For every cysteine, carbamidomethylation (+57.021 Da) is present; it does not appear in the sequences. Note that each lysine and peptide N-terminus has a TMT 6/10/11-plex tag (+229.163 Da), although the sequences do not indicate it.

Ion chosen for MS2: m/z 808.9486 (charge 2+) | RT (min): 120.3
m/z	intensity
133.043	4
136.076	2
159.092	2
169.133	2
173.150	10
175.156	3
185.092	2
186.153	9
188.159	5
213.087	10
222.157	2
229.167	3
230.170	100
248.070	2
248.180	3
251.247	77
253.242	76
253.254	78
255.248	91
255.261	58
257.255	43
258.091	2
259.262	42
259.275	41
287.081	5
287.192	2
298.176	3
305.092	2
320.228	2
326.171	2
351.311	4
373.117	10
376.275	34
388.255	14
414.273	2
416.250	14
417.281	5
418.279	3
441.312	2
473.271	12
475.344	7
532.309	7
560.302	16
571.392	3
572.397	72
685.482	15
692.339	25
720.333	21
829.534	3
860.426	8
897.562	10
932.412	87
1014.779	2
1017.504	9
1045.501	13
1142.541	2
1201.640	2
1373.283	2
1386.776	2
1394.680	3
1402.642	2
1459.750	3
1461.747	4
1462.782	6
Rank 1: WGSCPDIPVK
Chance of being right: 99%
PTMs: only the fixed ones
Theoretical neutral mass: 1615.8798 Da
Precursor mass error: +1.8 ppm
Matched intensity: 44%
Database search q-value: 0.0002
Annotation:
133.043	4	imm(C(cam))
136.076	2	none
159.092	2	imm(W)
169.133	2	none
173.150	10	none
175.156	3	none
185.092	2	none
186.153	9	none
188.159	5	none
213.087	10	none
222.157	2	none
229.167	3	none
230.170	100	tag ion
248.070	2	none
248.180	3	none
251.247	77	none
253.242	76	none
253.254	78	none
255.248	91	none
255.261	58	none
257.255	43	none
258.091	2	none
259.262	42	none
259.275	41	none
287.081	5	internal-GSC-H2O
287.192	2	none
298.176	3	none
305.092	2	internal-GSC
320.228	2	none
326.171	2	internal-PDI
351.311	4	none
373.117	10	internal-CPD
376.275	34	y1
388.255	14	a1
414.273	2	none
416.250	14	b1
417.281	5	none
418.279	3	none
441.312	2	none
473.271	12	b2
475.344	7	y2
532.309	7	a3
560.302	16	b3
571.392	3	none
572.397	72	y3
685.482	15	y4
692.339	25	a4
720.333	21	b4
829.534	3	none
860.426	8	none
897.562	10	y6
932.412	87	b6
1014.779	2	none
1017.504	9	a7
1045.501	13	b7
1142.541	2	b8
1201.640	2	y9
1373.283	2	none
1386.776	2	none
1394.680	3	none
1402.642	2	none
1459.750	3	none
1461.747	4	none
1462.782	6	none

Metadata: Sampled organism(s): Mytilus galloprovincialis. Sample details: material: oocytes; multiplexed conditions: seawater control, DMSO 1.5 M, ethylene glycol 1.5 M, each cryoprotectant with flash freezing or monitored slow freezing; fraction: 6. Proteolysis was carried out with trypsin. Measurements were performed with LTQ Orbitrap Elite as the instrument.